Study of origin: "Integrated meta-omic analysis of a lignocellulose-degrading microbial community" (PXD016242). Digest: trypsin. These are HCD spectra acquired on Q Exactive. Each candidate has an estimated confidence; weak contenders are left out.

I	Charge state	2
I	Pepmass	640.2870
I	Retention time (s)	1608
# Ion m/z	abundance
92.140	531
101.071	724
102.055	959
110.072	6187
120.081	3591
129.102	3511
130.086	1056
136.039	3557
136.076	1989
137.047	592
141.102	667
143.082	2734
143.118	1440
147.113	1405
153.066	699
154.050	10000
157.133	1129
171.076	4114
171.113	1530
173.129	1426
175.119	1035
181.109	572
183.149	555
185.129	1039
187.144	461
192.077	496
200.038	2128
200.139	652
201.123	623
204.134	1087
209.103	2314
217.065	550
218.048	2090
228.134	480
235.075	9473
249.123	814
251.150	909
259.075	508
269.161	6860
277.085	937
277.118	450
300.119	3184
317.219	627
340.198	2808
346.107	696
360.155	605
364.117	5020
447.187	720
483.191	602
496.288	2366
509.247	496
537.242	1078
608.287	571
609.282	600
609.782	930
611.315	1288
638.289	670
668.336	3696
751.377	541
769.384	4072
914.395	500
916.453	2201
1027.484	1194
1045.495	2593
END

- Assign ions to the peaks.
  immonium E 102.055
immonium H 110.072
immonium F 120.081
internal VA-CO 143.118
b2-CH4SO 171.076
internal VA 171.113
internal AH-CO 181.109
internal AH 209.103
b2-H2O 217.065
internal GVA 228.134
b2 235.075
internal FT 249.123
y2-H2O 251.150
internal M[+15.9949]E-H2O 259.075
y2 269.161
internal M[+15.9949]E 277.085
internal EF 277.118
b3-CH4SO 300.119
y3 340.198
b3-H2O 346.107
b3 364.117
b4-CH4SO 447.187
y5 496.288
p-CH4SO 2+ 608.287
y6 611.315
y7 668.336
y8-H2O 751.377
y8 769.384
y9 916.453
y10-H2O 1027.484
y10 1045.495

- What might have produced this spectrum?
  SM[+15.9949]EFTGDGVAHL - almost certain

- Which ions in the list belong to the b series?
  b2 and b3.